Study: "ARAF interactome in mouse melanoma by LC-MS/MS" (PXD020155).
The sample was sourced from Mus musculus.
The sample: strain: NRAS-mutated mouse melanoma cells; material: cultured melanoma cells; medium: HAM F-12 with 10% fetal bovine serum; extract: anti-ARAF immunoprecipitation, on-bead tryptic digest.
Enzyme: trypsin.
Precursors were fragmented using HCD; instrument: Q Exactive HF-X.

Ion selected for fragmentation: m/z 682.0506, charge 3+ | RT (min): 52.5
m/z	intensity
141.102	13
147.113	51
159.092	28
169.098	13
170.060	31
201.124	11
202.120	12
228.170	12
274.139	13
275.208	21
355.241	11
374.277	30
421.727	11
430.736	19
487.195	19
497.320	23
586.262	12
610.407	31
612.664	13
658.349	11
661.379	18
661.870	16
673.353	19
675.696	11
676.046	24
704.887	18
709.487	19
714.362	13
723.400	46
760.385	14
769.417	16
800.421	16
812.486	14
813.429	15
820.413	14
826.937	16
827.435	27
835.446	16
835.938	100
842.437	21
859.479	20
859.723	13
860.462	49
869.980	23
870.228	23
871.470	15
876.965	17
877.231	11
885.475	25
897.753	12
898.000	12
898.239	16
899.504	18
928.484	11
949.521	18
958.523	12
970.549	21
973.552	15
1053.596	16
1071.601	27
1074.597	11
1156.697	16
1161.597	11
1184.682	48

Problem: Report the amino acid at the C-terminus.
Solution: Lysine, i.e. K.

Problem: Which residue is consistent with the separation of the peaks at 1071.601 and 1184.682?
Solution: The peaks are 113.081 apart, matching leucine or isoleucine (L/I) with residue mass 113.084.

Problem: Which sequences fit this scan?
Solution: RLQVIVCSATLHSFDVKK
Reliability: almost certain, 99%

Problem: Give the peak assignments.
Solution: 147.113: y1, 228.170: int VK, 275.208: y2, 355.241: b6++, 374.277: y3, 421.727: y7-H2O++, 430.736: y7++, 487.195: int HSFD, 497.320: b4, 610.407: b5, 661.379: b12++, 676.046: parent-H2O+++, 704.887: b13++, 723.400: y6, 769.417: b14-H2O++, 812.486: b7, 826.937: b15-H2O++, 827.435: b15-NH3++, 835.938: b15++, 860.462: y7, 876.965: b16-NH3++, 885.475: b16++, 899.504: b8, 949.521: b17++, 970.549: b9, 973.552: y8, 1053.596: b10-H2O, 1071.601: b10, 1074.597: y9, 1156.697: a11, 1184.682: b11

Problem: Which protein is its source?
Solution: ATP-dependent RNA helicase DDX1 (Ddx1, Q91VR5), residues 400 to 417.